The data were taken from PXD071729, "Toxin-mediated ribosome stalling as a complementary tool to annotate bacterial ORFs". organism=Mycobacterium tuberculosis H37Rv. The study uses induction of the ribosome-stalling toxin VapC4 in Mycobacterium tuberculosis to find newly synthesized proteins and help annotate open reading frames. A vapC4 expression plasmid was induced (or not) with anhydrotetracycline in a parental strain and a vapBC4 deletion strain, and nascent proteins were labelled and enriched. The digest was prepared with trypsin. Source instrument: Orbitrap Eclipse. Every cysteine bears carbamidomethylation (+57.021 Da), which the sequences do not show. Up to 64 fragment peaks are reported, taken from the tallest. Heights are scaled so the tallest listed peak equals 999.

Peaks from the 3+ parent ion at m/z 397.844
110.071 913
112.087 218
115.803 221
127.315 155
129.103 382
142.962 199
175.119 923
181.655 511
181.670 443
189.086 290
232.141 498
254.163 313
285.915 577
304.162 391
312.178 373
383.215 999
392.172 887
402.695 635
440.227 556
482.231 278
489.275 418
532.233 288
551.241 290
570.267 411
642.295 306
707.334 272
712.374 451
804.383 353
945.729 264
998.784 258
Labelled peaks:
- immonium R-17, 112.087
- y1, 175.119
- y2, 232.141
- b2, 254.163
- y3, 392.172
- b4, 440.227
- y5-18, 532.233
Proposed sequence: RPGESDGTCGR 99%
Modified residues: only the fixed ones
Chemical formula: C44H74N18O19S
Calculated mass: 1190.5098 Da
Intensity explained: 28%
Backbone bonds with an ion: 5 of 10
Taxon: Mycobacterium tuberculosis
Precursor neutral mass: 1190.510 Da
Order taken from the database: R1-P2, G3-E4, S5-T8